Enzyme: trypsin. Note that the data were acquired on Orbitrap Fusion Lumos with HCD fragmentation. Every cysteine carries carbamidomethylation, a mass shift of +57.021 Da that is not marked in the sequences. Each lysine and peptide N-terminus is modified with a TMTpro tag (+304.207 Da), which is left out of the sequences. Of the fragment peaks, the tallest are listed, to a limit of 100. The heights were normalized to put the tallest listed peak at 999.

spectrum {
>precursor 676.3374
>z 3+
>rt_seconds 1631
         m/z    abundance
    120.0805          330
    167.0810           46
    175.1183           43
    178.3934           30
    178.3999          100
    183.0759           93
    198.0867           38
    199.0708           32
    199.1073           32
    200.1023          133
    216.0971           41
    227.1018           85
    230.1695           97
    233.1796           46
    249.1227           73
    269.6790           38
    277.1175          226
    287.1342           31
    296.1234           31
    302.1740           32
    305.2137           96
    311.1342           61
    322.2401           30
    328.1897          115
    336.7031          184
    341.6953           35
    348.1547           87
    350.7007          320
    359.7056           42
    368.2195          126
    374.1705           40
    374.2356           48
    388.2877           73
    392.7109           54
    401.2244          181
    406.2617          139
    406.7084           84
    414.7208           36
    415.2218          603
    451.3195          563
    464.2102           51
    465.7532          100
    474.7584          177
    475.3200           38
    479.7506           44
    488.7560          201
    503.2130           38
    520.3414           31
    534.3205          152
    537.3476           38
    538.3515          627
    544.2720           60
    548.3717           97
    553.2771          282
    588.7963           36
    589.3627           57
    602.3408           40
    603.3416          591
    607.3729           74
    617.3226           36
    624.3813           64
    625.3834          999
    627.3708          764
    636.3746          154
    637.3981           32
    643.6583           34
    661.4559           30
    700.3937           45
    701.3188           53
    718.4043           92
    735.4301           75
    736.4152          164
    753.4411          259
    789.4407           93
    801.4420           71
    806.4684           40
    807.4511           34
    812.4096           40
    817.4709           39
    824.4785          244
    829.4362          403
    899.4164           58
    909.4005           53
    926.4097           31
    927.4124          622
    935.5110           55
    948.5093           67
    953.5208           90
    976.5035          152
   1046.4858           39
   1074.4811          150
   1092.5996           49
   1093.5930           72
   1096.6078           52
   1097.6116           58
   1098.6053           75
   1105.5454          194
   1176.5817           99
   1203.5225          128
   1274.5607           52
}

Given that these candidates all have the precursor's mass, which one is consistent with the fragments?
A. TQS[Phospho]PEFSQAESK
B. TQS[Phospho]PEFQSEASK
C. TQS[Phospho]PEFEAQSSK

Answer: C, TQS[Phospho]PEFEAQSSK.

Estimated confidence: 0.99
What each peak is:
451.3195,y1
538.3515,y2
269.6790,y2^2
625.3834,y3
753.4411,y4
824.4785,y5
953.5208,y6
406.2617,b1
534.3205,b2
701.3188,b3
927.4124,b5
1074.4811,b6
1203.5225,b7
1274.5607,b8
520.3414,y2-H2O
607.3729,y3-H2O
735.4301,y4-H2O
736.4152,y4-NH3
368.2195,y4-H2O^2
806.4684,y5-H2O
807.4511,y5-NH3
935.5110,y6-H2O
603.3416,b3-H3PO4
700.3937,b4-H3PO4
829.4362,b5-H3PO4
909.4005,b5-H2O
976.5035,b6-H3PO4
1105.5454,b7-H3PO4
1176.5817,b8-H3PO4
899.4164,a5
1046.4858,a6
198.0867,int(QS-H2O)
199.1073,int(PE-CO)
200.1023,int(AQ)
216.0971,int(QS)
227.1018,int(PE)
249.1227,int(EF-CO)
277.1175,int(EF)
287.1342,int(AQS)
348.1547,int(FEA)
374.1705,int(PEF)
503.2130,int(PEFE)
120.0805,Imm-F
305.2137,intact tag